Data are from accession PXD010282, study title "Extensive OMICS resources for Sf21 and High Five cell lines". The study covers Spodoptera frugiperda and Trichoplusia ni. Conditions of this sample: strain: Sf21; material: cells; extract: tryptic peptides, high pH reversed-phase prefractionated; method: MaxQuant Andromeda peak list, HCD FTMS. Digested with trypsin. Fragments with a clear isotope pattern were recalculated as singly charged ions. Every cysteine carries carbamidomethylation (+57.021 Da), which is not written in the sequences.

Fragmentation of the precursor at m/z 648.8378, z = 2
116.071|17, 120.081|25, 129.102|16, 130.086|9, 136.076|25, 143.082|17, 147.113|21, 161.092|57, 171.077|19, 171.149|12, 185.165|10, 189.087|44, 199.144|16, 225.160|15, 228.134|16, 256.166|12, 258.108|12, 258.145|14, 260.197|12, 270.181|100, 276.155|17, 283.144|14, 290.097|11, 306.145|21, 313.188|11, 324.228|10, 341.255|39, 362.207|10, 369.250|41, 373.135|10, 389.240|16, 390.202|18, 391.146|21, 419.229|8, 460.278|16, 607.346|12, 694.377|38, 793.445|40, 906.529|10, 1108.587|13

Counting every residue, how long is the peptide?
Peptide length = 12 residues.

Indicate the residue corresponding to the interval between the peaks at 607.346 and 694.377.
Difference 87.031, in line with serine (S) (residue mass 87.032).

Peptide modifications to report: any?
No, there is none to report.

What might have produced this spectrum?
TSSDIVSFALEK
Assignment confidence: 99%

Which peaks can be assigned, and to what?
* 120.081 = imm(F)
* 129.102 = y1-H2O
* 130.086 = y1-NH3
* 147.113 = y1
* 161.092 = a2
* 171.077 = b2-H2O
* 189.087 = b2
* 258.108 = b3-H2O
* 258.145 = y2-H2O
* 276.155 = y2
* 290.097 = int. SSD
* 306.145 = int. SFA
* 373.135 = b4-H2O
* 389.240 = y3
* 391.146 = b4
* 419.229 = int. SFAL
* 460.278 = y4
* 607.346 = y5
* 694.377 = y6
* 793.445 = y7
* 906.529 = y8
* 1108.587 = y10